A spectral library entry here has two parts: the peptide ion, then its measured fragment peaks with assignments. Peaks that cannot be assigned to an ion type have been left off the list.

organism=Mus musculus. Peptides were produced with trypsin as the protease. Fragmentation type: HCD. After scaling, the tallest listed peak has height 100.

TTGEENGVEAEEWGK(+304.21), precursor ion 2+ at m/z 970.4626
159.076: 9 "int(TG)"
175.107: 5 "a2"
185.092: 5 "b2-H2O"
187.071: 11 "int(GE)"
203.102: 7 "b2"
241.082: 5 "int(EE-H2O)"
242.113: 8 "b3-H2O"
259.092: 7 "int(EE)"
271.140: 5 "int(NGV)"
288.119: 6 "int(TGE)"
305.214: 6 "whole tag"
316.113: 10 "int(GEE)"
361.171: 4 "a4"
371.156: 5 "b4-H2O"
389.166: 7 "b4"
417.162: 7 "int(TGEE)"
451.319: 28 "y1"
500.198: 6 "b5-H2O"
508.341: 100 "y2"
518.208: 6 "b5"
614.240: 4 "b6-H2O"
615.225: 7 "b6-NH3"
671.262: 6 "b7-H2O"
672.246: 10 "b7-NH3"
689.272: 5 "b7"
694.420: 78 "y3"
760.345: 4 "a8"
770.331: 7 "b8-H2O"
771.316: 6 "b8-NH3"
788.341: 6 "b8"
805.451: 13 "y4-H2O"
823.462: 54 "y4"
899.373: 4 "b9-H2O"
934.495: 11 "y5-H2O"
952.505: 53 "y5"
1005.531: 4 "y6-H2O"
1023.541: 69 "y6"
1134.575: 22 "y7-H2O"
1152.583: 90 "y7"
1251.655: 16 "y8"
1308.676: 32 "y9"
1422.720: 18 "y10"
1551.762: 5 "y11"
Assignment confidence: confident, 99%

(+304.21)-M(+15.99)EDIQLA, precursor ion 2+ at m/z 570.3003
203.139: 20 "y2"
214.155: 3 "int(IQ-CO)"
227.066: 3 "int(ED-H2O)"
242.150: 5 "int(IQ)"
245.077: 4 "int(ED)"
305.214: 3 "whole tag"
313.186: 5 "y3-H2O"
314.171: 2 "y3-NH3"
452.250: 14 "b1"
581.293: 9 "b2"
632.321: 17 "b3-CH4SO"
678.307: 3 "b3-H2O"
696.319: 100 "b3"
745.404: 8 "b4-CH4SO"
781.407: 5 "a4"
791.392: 1 "b4-H2O"
809.403: 43 "b4"
873.463: 18 "b5-CH4SO"
909.467: 5 "a5"
919.447: 1 "b5-H2O"
937.461: 56 "b5"
Assignment confidence: confident, 99%